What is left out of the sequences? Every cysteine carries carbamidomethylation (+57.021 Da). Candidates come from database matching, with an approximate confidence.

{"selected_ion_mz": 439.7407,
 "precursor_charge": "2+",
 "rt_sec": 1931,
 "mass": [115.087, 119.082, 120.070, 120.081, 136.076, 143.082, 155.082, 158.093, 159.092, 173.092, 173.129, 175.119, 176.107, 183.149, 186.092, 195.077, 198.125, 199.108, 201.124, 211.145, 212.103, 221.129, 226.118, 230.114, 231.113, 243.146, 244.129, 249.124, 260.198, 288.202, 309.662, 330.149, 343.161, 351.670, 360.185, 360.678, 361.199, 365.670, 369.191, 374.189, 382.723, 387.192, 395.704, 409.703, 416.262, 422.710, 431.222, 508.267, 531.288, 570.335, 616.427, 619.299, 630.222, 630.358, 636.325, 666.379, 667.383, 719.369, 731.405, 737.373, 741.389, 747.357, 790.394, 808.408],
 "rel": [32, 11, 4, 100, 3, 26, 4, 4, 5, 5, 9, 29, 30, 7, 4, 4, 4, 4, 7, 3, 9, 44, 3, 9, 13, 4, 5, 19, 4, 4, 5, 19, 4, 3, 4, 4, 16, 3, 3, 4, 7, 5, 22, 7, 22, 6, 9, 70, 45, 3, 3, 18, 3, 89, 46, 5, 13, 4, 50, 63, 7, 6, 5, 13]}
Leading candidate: FTVDQIR, 99%
Mods: none
Molecular formula: C39H63N11O12
Share of listed intensity explained: 44%
Backbone bonds with an ion: 6 of 6
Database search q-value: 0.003
Protein match: Elongation factor 2 (Eef2, P58252)
Residues: 4-10
Species: Mus musculus
Cleavage: one end was not made by the enzyme
Residues the ladder does not order: none
Identified fragments: 120.08 -> immonium F, 158.09 -> y1-NH3, 173.13 -> internal-TV-CO, 175.12 -> y1, 201.12 -> internal-TV, 221.13 -> a2, 231.11 -> b2-H2O, 249.12 -> b2, 288.20 -> y2, 343.16 -> internal-VDQ, 416.26 -> y3, 531.29 -> y4, 630.36 -> y5, 731.41 -> y6

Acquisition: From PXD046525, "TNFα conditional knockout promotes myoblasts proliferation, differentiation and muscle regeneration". organism=Mus musculus. Sample conditions: material: primary myoblasts; genotype: floxed control (Tnf flox); time: 2 days differentiation; extract: cytoplasmic protein fraction. Digestion enzyme: trypsin. Instrument: Orbitrap Exploris 480 (fragmentation by HCD).